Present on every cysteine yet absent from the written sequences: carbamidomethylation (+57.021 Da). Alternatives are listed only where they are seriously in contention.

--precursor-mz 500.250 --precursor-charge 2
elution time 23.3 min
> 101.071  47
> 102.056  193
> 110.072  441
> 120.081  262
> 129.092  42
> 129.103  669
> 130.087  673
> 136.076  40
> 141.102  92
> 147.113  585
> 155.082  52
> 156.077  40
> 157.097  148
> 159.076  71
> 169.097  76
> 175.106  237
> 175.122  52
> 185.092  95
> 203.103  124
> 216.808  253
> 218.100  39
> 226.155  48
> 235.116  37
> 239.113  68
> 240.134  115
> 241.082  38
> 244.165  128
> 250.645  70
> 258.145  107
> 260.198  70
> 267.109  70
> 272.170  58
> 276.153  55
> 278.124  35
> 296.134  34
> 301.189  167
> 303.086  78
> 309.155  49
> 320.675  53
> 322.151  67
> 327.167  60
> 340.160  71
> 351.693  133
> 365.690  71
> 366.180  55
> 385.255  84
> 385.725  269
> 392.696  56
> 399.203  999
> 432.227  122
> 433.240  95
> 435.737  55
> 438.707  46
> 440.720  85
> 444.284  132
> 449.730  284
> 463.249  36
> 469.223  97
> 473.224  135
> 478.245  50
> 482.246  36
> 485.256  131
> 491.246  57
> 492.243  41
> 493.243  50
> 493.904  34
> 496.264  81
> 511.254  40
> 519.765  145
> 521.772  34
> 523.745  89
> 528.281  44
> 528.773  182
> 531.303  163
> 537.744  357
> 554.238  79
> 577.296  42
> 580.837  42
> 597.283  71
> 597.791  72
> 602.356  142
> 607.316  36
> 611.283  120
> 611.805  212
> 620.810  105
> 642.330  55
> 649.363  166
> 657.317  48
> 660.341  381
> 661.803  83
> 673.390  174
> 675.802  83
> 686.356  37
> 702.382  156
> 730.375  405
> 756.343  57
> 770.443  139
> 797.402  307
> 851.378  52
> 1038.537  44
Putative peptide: TTHEVMGPK
Certainty: very strong, 99%
Modifications: none
Chemical formula: C42H70N12O14S
Calculated monoisotopic mass: 998.4855 Da
Intensity explained: 46%
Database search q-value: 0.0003
From protein: Clathrin coat assembly protein AP180 (SNAP91, O60641)
Taxon: Homo sapiens
Precursor neutral mass: 998.485 Da
Order not fixed by the main ion series: none
What each peak is:
| m/z | ion |
|---|---|
| 102.06 | imm E |
| 110.07 | imm H |
| 129.10 | y1-H2O |
| 130.09 | y1-NH3 |
| 147.11 | y1 |
| 175.11 | a2 |
| 185.09 | b2-H2O |
| 203.10 | b2 |
| 226.16 | y2-H2O |
| 244.17 | y2 |
| 301.19 | y3 |
| 322.15 | b3-H2O |
| 340.16 | b3 |
| 366.18 | HEV internal |
| 399.20 | y7^2 |
| 432.23 | y4 |
| 440.72 | y8-H2O^2 |
| 449.73 | y8^2 |
| 491.25 | precursor-H2O^2 |
| 531.30 | y5 |
| 642.33 | y6-H2O |
| 660.34 | y6 |
| 756.34 | b7 |
| 797.40 | y7 |

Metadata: organism=Homo sapiens. Non-targeted proteomics of post-mortem brain tissue from Parkinson's disease patients with a GBA1 mutation, idiopathic Parkinson's disease patients and matched controls. The study asks how protein levels and pathways differ between these groups across five brain regions. The sample: material: brain tissue; clinical group: idiopathic Parkinson's disease. Protease: trypsin. MS instrument: Q Exactive HF | fragmentation: HCD.